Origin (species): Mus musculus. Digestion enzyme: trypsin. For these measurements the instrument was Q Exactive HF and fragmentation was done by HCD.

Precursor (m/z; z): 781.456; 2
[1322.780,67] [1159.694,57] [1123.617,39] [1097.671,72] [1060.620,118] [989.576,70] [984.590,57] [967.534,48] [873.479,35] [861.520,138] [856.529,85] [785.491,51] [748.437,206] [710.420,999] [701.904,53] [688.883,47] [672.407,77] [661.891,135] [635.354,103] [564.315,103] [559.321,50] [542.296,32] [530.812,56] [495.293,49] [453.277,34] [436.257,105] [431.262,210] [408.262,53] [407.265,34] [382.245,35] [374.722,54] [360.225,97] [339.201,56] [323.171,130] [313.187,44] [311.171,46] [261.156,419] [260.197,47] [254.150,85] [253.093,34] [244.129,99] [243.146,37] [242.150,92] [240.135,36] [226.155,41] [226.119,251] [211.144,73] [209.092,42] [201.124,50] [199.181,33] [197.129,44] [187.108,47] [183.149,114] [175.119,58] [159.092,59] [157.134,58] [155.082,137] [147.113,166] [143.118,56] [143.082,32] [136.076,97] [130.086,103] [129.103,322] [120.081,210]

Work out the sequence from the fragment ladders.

The precursor m/z of 781.456 at charge 2+ translates to a neutral mass of 1560.897 Da.

In the y series, reading runs from the C-terminus and begins at water plus a proton (19.018):
y1 147.113: +128.095 = K
y2 261.156: +114.043 = N
y3 360.225: +99.069 = V
y4 431.262: +71.037 = A
y5 559.321: +128.059 = Q
y6 672.407: +113.086 = L/I
y7 785.491: +113.084 = L/I
y8 856.529: +71.038 = A
y9 984.590: +128.061 = Q
y10 1097.671: +113.081 = L/I
y12 1322.780: +225.109 = possibly P + Q (order not shown)
From: last y ion; to: whole peptide (MH+); difference: 239.12 = residues left unassigned

b ions read from the N-terminal end; the starting point is a proton (1.007):
b2 143.082: +142.075 = tentatively A + A
b3 240.135: +97.053 = P

Putting the steps together: <gap 142.075>P<gap 225.109>LQALLQAVNK. This is not a full sequence. Leu and Ile weigh the same, so both are written L.

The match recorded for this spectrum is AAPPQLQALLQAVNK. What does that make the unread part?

AA accounts for the 142.075 gap (calc. 142.074).
PQ accounts for the 225.109 gap (calc. 225.111).
Calculated mass 1560.899 Da; observed 1560.897 Da.

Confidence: 0.99
Assignments:
y1-H2O 129.103
y1-NH3 130.086
b2 143.082
y1 147.113
internal-PQ 226.119
b3 240.135
internal-QL 242.150
y2-H2O 243.146
y2-NH3 244.129
y2 261.156
internal-LQA 313.187
internal-PPQ 323.171
internal-PQL 339.201
y3 360.225
y4 431.262
internal-PPQL 436.257
y5-NH3 542.296
y5 559.321
internal-PPQLQ 564.315
internal-PPQLQA 635.354
y12^2+ 661.891
y6 672.407
y13-NH3^2+ 701.904
y13^2+ 710.420
y7 785.491
y8 856.529
b9-NH3 873.479
y9 984.590
y10 1097.671
y12 1322.780